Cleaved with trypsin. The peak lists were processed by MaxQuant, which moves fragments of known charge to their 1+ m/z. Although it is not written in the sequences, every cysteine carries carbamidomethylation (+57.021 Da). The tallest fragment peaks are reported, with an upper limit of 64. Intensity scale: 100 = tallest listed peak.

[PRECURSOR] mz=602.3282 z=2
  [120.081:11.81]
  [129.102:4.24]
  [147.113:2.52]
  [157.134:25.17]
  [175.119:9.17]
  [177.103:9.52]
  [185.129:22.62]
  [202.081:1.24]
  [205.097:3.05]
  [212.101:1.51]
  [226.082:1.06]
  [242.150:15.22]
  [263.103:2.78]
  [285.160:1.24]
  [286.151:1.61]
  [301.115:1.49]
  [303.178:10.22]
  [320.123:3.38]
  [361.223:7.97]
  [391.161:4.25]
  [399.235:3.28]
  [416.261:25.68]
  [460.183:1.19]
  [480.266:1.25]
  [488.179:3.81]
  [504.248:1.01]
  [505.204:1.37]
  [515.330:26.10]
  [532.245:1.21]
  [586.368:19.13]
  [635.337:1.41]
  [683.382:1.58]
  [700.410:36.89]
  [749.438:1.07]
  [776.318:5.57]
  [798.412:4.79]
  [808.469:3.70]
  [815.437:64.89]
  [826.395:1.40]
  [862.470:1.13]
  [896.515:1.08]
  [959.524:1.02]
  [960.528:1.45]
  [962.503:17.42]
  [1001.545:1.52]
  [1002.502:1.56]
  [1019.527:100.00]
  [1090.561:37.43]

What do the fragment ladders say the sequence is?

At charge 2+, a precursor m/z of 602.3282 gives a neutral mass of 1202.642 Da.

y ions, from the C-terminus, starting at water plus a proton (19.018):
y1 175.119: +156.101 = R
y2 303.178: +128.059 = Q
y3 416.261: +113.083 = L/I
y4 515.330: +99.069 = V
y5 586.368: +71.038 = A
y6 700.410: +114.042 = N
y7 815.437: +115.027 = D
y8 962.503: +147.066 = F
y9 1019.527: +57.024 = G
y10 1090.561: +71.034 = A
MH+ - last y ion: 113.09 = L/I

b ions, from the N-terminus, starting at a proton (1.007):
b2 185.129: +184.122 = a gap that fits A + L/I (order open)
b3 242.150: +57.021 = G
b5 504.248: +262.098 = a gap that fits D + F, or M + M (order open)

LAGFDNAVIQR matches; calculated mass 1202.641 Da. Caveat: nothing in these steps tells L from I.

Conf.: 99%
Identified fragments:
120.081: imm. F
157.134: a(2)+
175.119: y(1)+
177.103: internal-GF-CO
185.129: b(2)+
205.097: internal-GF
242.150: b(3)+
263.103: internal-FD
286.151: y(2)-NH3+
301.115: internal-DNA
303.178: y(2)+
320.123: internal-GFD
391.161: internal-AGFD
399.235: y(3)-NH3+
416.261: y(3)+
504.248: b(5)+
515.330: y(4)+
586.368: y(5)+
683.382: y(6)-NH3+
700.410: y(6)+
798.412: y(7)-NH3+
815.437: y(7)+
962.503: y(8)+
1002.502: y(9)-NH3+
1019.527: y(9)+
1090.561: y(10)+